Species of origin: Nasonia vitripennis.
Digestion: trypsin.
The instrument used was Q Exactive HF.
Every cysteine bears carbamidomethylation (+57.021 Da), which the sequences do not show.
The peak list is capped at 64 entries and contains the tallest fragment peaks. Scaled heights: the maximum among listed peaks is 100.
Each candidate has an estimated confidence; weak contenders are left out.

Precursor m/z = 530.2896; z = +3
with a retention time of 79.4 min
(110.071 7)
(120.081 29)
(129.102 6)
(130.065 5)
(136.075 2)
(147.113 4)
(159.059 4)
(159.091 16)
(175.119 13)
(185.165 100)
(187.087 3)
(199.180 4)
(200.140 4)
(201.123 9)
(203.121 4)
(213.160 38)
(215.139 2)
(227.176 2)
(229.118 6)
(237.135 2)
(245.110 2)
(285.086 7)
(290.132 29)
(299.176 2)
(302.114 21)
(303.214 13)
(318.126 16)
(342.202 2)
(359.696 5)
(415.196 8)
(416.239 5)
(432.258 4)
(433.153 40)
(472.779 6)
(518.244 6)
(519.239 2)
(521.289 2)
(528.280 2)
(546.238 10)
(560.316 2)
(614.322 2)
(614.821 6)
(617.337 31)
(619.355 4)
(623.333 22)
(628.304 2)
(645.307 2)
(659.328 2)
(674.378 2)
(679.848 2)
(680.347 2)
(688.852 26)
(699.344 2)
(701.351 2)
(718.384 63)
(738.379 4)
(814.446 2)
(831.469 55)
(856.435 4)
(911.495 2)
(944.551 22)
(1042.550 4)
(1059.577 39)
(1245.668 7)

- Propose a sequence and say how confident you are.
  1. LVMWDILTGQEKR [99%]

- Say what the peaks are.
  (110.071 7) [n/a]
(120.081 29) [n/a]
(129.102 6) [n/a]
(130.065 5) [n/a]
(136.075 2) [n/a]
(147.113 4) [n/a]
(159.059 4) [n/a]
(159.091 16) [Imm-W]
(175.119 13) [y1]
(185.165 100) [a2]
(187.087 3) [n/a]
(199.180 4) [internal IL-CO]
(200.140 4) [n/a]
(201.123 9) [internal DI-CO]
(203.121 4) [n/a]
(213.160 38) [b2]
(215.139 2) [internal LT]
(227.176 2) [internal IL]
(229.118 6) [internal DI]
(237.135 2) [n/a]
(245.110 2) [n/a]
(285.086 7) [n/a]
(290.132 29) [internal MW-CO]
(299.176 2) [n/a]
(302.114 21) [internal WD]
(303.214 13) [y2]
(318.126 16) [internal MW]
(342.202 2) [internal DIL]
(359.696 5) [y6++]
(415.196 8) [internal WDI]
(416.239 5) [y7++]
(432.258 4) [y3]
(433.153 40) [internal MWD]
(472.779 6) [y8++]
(518.244 6) [n/a]
(519.239 2) [n/a]
(521.289 2) [y9-H2O++]
(528.280 2) [internal WDIL]
(546.238 10) [internal MWDI]
(560.316 2) [y4]
(614.322 2) [y10-H2O++]
(614.821 6) [y10-NH3++]
(617.337 31) [y5]
(619.355 4) [n/a]
(623.333 22) [y10++]
(628.304 2) [n/a]
(645.307 2) [b5]
(659.328 2) [n/a]
(674.378 2) [n/a]
(679.848 2) [y11-H2O++]
(680.347 2) [y11-H2O++ isotope]
(688.852 26) [y11++]
(699.344 2) [n/a]
(701.351 2) [y6-NH3]
(718.384 63) [y6]
(738.379 4) [n/a]
(814.446 2) [y7-NH3]
(831.469 55) [y7]
(856.435 4) [n/a]
(911.495 2) [n/a]
(944.551 22) [y8]
(1042.550 4) [y9-NH3]
(1059.577 39) [y9]
(1245.668 7) [y10]

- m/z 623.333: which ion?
  Ion y10++ is the peak at m/z 623.333: the last 10 residues (WDILTGQEKR), charge 2+.

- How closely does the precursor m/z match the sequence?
  Calc. m/z 530.2887, error +1.7 ppm.